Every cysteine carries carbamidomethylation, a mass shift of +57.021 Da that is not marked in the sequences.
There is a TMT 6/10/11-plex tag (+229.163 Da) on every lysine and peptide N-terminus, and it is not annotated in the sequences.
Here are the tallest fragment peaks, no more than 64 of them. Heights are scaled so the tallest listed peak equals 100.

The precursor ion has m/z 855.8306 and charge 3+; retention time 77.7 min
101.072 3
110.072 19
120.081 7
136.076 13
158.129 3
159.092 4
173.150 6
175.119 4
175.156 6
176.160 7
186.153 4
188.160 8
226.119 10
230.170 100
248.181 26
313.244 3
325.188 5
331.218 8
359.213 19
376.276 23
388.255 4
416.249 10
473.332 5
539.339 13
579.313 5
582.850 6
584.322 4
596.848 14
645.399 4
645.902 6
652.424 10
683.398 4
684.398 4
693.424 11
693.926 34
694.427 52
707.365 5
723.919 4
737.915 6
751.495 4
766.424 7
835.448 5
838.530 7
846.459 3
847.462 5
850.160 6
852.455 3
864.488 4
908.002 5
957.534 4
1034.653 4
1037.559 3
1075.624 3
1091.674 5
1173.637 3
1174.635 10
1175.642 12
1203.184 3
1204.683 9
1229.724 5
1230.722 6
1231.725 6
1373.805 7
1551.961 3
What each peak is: 376.276 = y1 +K, 539.339 = y2 +Y, 652.424 = y3 +I, 751.495 = y4 +V, 838.530 = y5 +S, 1034.653 = y7 +PV, 1091.674 = y8 +G, 1373.805 = y11 +PGQ, 1075.624 = y15(2+), 416.249 = b1 +W, 579.313 = b2 +Y, 707.365 = b3 +Q, 596.848 = b5(2+) +QK, 737.915 = b8(2+) +PGQ, 766.424 = b9(2+) +G, 864.488 = b11(2+) +PV, 908.002 = b12(2+) +S, 957.534 = b13(2+) +V, 388.255 = a1, 850.160 = prec-17(3+), 101.072 = imm(Q), 136.076 = imm(Y), 159.092 = imm(W), 230.170 = whole tag
Likeliest peptide: WYQQKPGQGPVSVIYK
Conf.: secure
PTMs: only the fixed ones
Elemental formula: C113[13C]12H192N25[15N]3O29
Intensity explained: 43%
Bonds covered: 11 of 15
Protein match: Ig-like domain-containing protein (A6QM09)
Position in protein: 53-68
Organism: Bos taurus
Order not fixed by the main ion series: Q4-K5, P6-Q8, P10-V11

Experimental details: This one is from Bos taurus. Recorded for this sample: material: serum. Proteins were subjected to digestion with trypsin. Run on Q Exactive.